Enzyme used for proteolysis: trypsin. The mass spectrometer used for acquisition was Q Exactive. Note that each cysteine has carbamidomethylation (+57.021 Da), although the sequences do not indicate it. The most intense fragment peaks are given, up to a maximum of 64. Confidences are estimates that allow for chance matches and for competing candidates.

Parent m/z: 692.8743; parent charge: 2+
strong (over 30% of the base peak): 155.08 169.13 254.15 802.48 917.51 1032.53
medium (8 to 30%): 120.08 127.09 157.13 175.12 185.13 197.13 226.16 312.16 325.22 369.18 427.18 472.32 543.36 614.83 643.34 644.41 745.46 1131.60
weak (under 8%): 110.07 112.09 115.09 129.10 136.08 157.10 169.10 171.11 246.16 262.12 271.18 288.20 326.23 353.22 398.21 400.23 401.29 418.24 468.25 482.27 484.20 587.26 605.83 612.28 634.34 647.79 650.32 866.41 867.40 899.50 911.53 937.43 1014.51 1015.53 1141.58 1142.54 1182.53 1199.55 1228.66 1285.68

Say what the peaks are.
112.09 Imm-R-17
127.09 int(GP-28)
129.10 a2
155.08 int(GP)
157.10 b2
157.13 int(AL-28)
169.13 int(PV-28)
175.12 y1
185.13 int(AL)
197.13 int(PV)
226.16 a3
254.15 b3
271.18 y2-17
288.20 y2
312.16 int(PVD)
325.22 a4
353.22 b4
369.18 int(GPVD)
401.29 y3
427.18 int(PVDD)
468.25 b5
472.32 y4
484.20 int(PVDDG)
543.36 y5
605.83 y12-18(2+)
614.83 y12(2+)
634.34 y13-18(2+)
643.34 y13(2+)
644.41 y6
745.46 y7
802.48 y8
899.50 y9-18
917.51 y9
1014.51 y10-18
1032.53 y10
1131.60 y11
1228.66 y12
1285.68 y13

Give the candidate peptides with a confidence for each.
VGPVDDGTTAALIR (99%)